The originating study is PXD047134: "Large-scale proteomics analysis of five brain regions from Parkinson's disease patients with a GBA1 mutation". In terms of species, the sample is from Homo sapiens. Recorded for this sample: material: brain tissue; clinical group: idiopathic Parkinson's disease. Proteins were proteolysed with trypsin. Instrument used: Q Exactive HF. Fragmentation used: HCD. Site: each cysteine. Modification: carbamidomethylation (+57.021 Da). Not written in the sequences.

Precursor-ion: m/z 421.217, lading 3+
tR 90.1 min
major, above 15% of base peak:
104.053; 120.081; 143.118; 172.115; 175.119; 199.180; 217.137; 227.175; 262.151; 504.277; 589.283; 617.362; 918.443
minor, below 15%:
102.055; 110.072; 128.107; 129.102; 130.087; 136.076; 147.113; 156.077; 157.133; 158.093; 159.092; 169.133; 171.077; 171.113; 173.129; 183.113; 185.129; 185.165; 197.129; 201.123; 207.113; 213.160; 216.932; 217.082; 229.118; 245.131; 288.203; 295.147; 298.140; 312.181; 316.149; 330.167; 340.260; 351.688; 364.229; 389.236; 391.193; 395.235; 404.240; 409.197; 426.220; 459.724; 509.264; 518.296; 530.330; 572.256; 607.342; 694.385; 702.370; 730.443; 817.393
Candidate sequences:
1) MIVTDIYNHR	0.99
Modified residues: none | Formula: C55H88N16O16S | Calculated mass: 1260.6285 Da | Share of listed intensity explained: 34% | Cleavages seen: 8 of 9 | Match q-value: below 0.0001 | Taxon: Homo sapiens
Matched peaks: 217.137 = a2; 589.283 = y4; 175.119 = y1; 104.053 = imm. M; 918.443 = y7; 817.393 = y6; 136.076 = imm. Y; 702.370 = y5; 426.220 = y3; 245.131 = b2; 110.072 = imm. H; 459.724 = y7^2; 351.688 = y5^2; 298.140 = internal VTD-H2O; 316.149 = internal VTD; 409.197 = y6^2; 312.181 = y2; 295.147 = y4^2; 158.093 = y1-NH3; 572.256 = y4-NH3; 509.264 = y8^2; 330.167 = internal TDI